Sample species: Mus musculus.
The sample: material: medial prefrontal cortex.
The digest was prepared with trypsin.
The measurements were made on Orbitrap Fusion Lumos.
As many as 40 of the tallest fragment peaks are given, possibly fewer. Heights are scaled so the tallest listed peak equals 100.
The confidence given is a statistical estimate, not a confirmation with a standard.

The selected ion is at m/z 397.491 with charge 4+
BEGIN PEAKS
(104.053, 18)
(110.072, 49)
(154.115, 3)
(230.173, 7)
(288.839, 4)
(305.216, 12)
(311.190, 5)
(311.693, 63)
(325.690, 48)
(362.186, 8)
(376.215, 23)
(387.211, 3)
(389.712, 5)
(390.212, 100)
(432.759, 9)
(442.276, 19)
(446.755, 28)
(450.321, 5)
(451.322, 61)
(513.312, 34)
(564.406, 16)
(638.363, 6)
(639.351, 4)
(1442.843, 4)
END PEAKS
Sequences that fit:
#1 (tmtpro)-HAHELMLK(tmtpro) (secure)
Mods: a TMTpro tag on the N-terminus and a TMTpro tag on K8 | Matched intensity: 72% | Bond coverage: 7 of 7 | Protein: Syntaxin-binding protein 5-like (Stxbp5l, Q5DQR4) | Precursor neutral mass: 1585.935 Da | Order not fixed by the main ion series: none
Peaks accounted for: imm M at 104.053; imm H at 110.072; tag ion at 305.216; b3(2+) at 325.690; b4(2+) at 390.212; b1 at 442.276; b5(2+) at 446.755; y1 at 451.322; b2 at 513.312; y2 at 564.406